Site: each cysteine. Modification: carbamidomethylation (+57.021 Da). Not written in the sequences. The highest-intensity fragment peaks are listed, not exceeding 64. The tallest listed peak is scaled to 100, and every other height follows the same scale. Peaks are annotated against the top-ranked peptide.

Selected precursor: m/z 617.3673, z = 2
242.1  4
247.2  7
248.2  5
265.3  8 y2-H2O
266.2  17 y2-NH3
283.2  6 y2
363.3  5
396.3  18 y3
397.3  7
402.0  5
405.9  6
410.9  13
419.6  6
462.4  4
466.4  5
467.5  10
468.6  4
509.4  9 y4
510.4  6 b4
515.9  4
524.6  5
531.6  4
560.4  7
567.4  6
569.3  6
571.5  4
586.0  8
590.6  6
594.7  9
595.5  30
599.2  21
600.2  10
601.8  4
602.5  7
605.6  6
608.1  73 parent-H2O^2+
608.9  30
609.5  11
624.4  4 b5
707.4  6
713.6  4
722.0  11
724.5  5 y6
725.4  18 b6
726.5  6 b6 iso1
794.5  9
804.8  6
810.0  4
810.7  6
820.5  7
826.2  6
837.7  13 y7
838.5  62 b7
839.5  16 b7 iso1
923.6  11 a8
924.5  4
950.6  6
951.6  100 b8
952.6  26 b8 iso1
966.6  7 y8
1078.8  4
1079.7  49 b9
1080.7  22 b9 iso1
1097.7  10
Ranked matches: {"TR(+10)ELNTLLQK(+8)": "99%"}
PTMs: a heavy SILAC label on R2 and a heavy SILAC label on K10; Calculated mass: 1232.7208 Da; Matched intensity: 58%; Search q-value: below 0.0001; From protein: Global transcriptional regulator CodY (codY, A6QGF5); Taxon: Staphylococcus aureus

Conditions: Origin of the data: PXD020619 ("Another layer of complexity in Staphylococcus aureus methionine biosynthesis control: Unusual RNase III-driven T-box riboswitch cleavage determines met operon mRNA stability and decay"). The sample was obtained from Staphylococcus aureus subsp. aureus str. Newman. The peptides result from digestion with trypsin. Tandem mass spectra were obtained by CID. Low-resolution MS/MS; allow 0.5 m/z on fragment masses.